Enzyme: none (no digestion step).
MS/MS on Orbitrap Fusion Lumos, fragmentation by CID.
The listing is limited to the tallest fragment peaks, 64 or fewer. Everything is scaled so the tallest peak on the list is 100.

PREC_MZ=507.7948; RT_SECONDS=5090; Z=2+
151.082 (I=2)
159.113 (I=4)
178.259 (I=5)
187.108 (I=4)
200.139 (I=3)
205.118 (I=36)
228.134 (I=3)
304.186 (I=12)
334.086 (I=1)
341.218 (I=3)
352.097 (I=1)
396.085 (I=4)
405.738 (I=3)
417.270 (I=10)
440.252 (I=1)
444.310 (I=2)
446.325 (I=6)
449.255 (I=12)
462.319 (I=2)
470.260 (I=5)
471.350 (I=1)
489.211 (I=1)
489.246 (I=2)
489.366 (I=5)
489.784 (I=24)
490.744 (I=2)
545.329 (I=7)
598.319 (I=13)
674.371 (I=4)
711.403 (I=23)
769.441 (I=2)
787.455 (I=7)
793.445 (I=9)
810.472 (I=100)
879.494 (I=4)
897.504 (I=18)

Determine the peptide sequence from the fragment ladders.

Precursor m/z 507.7948 at 2+ works out to 1013.575 Da neutral mass.

From the C-terminus, the y series, with water plus one proton (19.018) as its origin:
y2 205.118: +186.100 = perhaps S + V (order unknown)
y3 304.186: +99.068 = V
y4 417.270: +113.084 = L/I
y5 545.329: +128.059 = Q
y6 674.371: +129.042 = E
y7 787.455: +113.084 = L/I
Step from the final y ion to the whole peptide (MH+): 227.13 = perhaps A + R, or L/I + N, or Q + V (order unknown)

The b series goes from the N-terminus, and its starting value is a proton (1.007):
b2 228.134: +227.127 = perhaps A + R, or L/I + N, or Q + V (order unknown)
b3 341.218: +113.084 = L/I
b4 470.260: +129.042 = E
b5 598.319: +128.059 = Q
b6 711.403: +113.084 = L/I
b7 810.472: +99.069 = V
b8 897.504: +87.032 = S
Remainder from the last b ion to MH+ minus water: 99.07 = V

From these steps alone: <gap 227.127>LEQLVSV. L is written for L/I.

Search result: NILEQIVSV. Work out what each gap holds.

Gap 227.127 -> NI (227.127)
Total: 1013.576 Da calculated, 1013.575 Da from the precursor.

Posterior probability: 0.99
What each peak is: y2-H2O = 187.108 | a2 = 200.139 | y2 = 205.118 | b2 = 228.134 | y3 = 304.186 | b3 = 341.218 | y4 = 417.270 | b4 = 470.260 | y5 = 545.329 | b5 = 598.319 | y6 = 674.371 | b6 = 711.403 | y7-H2O = 769.441 | y7 = 787.455 | b7-NH3 = 793.445 | b7 = 810.472 | b8-H2O = 879.494 | b8 = 897.504